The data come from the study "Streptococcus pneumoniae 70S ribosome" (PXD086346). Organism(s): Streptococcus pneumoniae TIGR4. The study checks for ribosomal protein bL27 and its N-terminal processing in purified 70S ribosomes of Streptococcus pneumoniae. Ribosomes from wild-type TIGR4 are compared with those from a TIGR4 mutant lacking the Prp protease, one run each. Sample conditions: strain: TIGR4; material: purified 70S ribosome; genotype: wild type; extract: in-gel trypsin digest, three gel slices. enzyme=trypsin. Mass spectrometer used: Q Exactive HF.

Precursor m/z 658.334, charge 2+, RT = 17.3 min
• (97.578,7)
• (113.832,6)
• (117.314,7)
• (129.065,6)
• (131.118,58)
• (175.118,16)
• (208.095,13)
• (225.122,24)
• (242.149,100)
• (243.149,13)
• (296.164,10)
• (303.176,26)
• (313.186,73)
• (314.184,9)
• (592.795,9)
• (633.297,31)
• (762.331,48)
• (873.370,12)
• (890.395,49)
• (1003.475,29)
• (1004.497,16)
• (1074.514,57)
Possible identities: {"LQALQESNEQR": "99%"}
Modified residues: none; Calculated monoisotopic mass: 1314.6528 Da; Matched intensity: 77%; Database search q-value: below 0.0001; Species: Streptococcus pneumoniae; Measured neutral mass: 1314.653 Da; Order not fixed by the main ion series: L1-Q2, S7-E9
Labelled peaks: 175.118 [y1], 225.122 [b2-NH3], 242.149 [b2], 296.164 [b3-NH3], 303.176 [y2], 313.186 [b3], 633.297 [y5], 762.331 [y6], 873.370 [y7-NH3], 890.395 [y7], 1003.475 [y8], 1074.514 [y9]